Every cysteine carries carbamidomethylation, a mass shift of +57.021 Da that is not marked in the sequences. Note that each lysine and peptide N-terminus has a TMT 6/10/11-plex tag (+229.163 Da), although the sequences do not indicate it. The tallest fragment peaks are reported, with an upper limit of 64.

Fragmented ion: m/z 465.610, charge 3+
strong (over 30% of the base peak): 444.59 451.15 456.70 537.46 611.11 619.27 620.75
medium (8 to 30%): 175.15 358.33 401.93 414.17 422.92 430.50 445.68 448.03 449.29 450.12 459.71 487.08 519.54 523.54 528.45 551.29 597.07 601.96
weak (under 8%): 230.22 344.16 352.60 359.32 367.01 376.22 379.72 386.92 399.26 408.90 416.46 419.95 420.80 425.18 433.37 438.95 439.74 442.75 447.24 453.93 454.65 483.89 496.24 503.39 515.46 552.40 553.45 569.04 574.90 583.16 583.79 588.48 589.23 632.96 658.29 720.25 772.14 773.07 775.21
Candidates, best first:
#1 QKEQTFR (probable, 95%)
Formula: C56[13C]8H105N15[15N]2O17
Share of listed intensity explained: 28%
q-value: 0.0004
Protein: 2-hydroxyacyl-CoA lyase 2 (ILVBL, A1L0T0)
Observed mass: 1393.808 Da
Stretches of unproven order: K2-E3
Assignments: 175.15 is y1, 551.29 is y4, 519.54 is y6^2+, 422.92 is b3^2+, 487.08 is b4^2+, 537.46 is b5^2+, 611.11 is b6^2+, 528.45 is b5-H2O^2+, 601.96 is b6-H2O^2+, 358.33 is b1 or b2^2+, 459.71 is p-H2O^3+, 552.40 is y4 iso1

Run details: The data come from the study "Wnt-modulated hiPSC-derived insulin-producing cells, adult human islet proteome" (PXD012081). Species: Homo sapiens. Sample conditions: run type: fraction series; material: hiPSC-derived pancreatic endocrine cells and adult pancreatic islets (mixed in TMT pool); extract: basic pH reversed-phase peptide fraction. Digestion of the proteins employed trypsin. Fragmentation: CID; instrument: Orbitrap Fusion. Fragment tolerance: 0.5 m/z.